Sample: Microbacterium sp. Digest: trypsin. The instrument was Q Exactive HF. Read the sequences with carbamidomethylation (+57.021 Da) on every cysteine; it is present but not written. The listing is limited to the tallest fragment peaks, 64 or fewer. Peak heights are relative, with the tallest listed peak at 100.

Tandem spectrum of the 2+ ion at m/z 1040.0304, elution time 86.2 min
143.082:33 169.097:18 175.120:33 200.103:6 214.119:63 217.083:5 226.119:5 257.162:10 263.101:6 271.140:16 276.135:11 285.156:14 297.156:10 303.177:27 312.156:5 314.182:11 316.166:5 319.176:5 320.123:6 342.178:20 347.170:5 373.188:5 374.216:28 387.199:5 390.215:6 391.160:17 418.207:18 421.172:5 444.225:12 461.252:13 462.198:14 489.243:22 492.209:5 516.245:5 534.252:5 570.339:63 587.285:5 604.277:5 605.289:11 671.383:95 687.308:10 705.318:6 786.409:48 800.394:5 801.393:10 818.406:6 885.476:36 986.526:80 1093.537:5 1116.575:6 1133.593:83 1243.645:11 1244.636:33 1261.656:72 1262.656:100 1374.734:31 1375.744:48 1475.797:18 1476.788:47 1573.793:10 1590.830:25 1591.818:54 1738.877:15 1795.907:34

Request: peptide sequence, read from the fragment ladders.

Neutral precursor mass: 2078.046 Da, from m/z 1040.0304 at charge 2+.

y series, read from the C-terminus, beginning at water plus a proton (19.018):
y1 175.120: +156.102 = R
y? 303.177: +128.057 = a gap that may be Q, or A + G (this step gives no order)
y? 374.216: +71.039 = A
y? 570.339: +196.123 = a gap that may be P + V (this step gives no order)
y? 671.383: +101.044 = T
y? 786.409: +115.026 = D
y? 885.476: +99.067 = V
y? 986.526: +101.050 = T
y? 1133.593: +147.067 = F
y? 1261.656: +128.063 = Q
y? 1374.734: +113.078 = L/I
y? 1475.797: +101.063 = T
y? 1590.830: +115.033 = D
How far from the last y ion to MH+? 488.22 = residues not identified by this step

For the b series, read from the N-terminus and start from a proton (1.007):
b2 143.082: +142.075 = a gap consistent with A + A
b3 214.119: +71.037 = A
b4 285.156: +71.037 = A
b5 342.178: +57.022 = G
b6 489.243: +147.065 = F
b7 604.277: +115.034 = D
b8 705.318: +101.041 = T
b9 818.406: +113.088 = L/I
b11 1093.537: +275.131 = a gap that may be F + Q, or K + M(+15.99) (this step gives no order)

These steps get as far as [gap 142.075]AAGFDTLQFTVDT[gap 196.123]A[gap 128.057]R, leaving the gaps open. Each L may be isoleucine.

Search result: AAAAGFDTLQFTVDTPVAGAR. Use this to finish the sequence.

142.075 = AA (calculated 142.074)
196.123 = PV (calculated 196.121)
128.057 = GA (calculated 128.059)
The peptide's calculated mass is 2078.043 Da.

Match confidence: secure, 99%
Peak labels:
  175.12 y1
  303.18 y3
  374.22 y4
  570.34 y6
  671.38 y7
  786.41 y8
  885.48 y9
  986.53 y10
  1133.59 y11
  1261.66 y12
  1374.73 y13
  1475.80 y14
  1590.83 y15
  143.08 b2
  214.12 b3
  285.16 b4
  342.18 b5
  489.24 b6
  604.28 b7
  705.32 b8
  818.41 b9
  1093.54 b11
  1116.58 y11-NH3
  1243.65 y12-H2O
  1244.64 y12-NH3
  1573.79 y15-NH3
  687.31 b8-H2O
  800.39 b9-H2O
  257.16 a4
  314.18 a5
  461.25 a6
  200.10 int. AAG
  217.08 int. DT
  263.10 int. FD
  271.14 int. AAAG
  276.14 int. QF
  320.12 int. GFD
  347.17 int. AAGF
  391.16 int. AGFD
  421.17 int. GFDT
  1262.66 y12 13C
  1375.74 y13 13C